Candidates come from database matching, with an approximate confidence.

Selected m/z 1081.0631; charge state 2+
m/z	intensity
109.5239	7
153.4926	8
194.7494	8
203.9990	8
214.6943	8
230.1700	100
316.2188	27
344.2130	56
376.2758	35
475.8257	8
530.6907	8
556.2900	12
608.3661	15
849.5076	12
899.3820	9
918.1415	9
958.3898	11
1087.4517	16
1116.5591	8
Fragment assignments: 376.28 -> y1; 608.37 -> y3; 849.51 -> y5; 344.21 -> b1; 556.29 -> b3; 958.39 -> b7; 316.22 -> a1; 230.17 -> cleaved tag
Likeliest peptide: (+229.16)-NPDGDDDQLIQITMK(+229.16)
Estimated confidence: 0.90
PTMs: a TMT 6/10/11-plex tag on the N-terminus and a TMT 6/10/11-plex tag on K15; Formula: C86[13C]8H155N21[15N]2O32S; Theoretical neutral mass: 2160.1138 Da; Mass error: -1.0 ppm; Explained intensity: 74%; Cleavages seen: 6 of 14; Organism: Homo sapiens; Neutral mass: 2160.112 Da; Order not fixed by the main ion series: P2-D3, G4-D7, Q8-I10, Q11-I12, T13-M14

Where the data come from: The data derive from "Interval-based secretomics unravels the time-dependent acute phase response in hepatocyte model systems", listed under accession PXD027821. The origin of the sample is Homo sapiens. Experimental condition: material: secretome (cell culture supernatant). Protein cleavage by trypsin. The instrument was Q Exactive.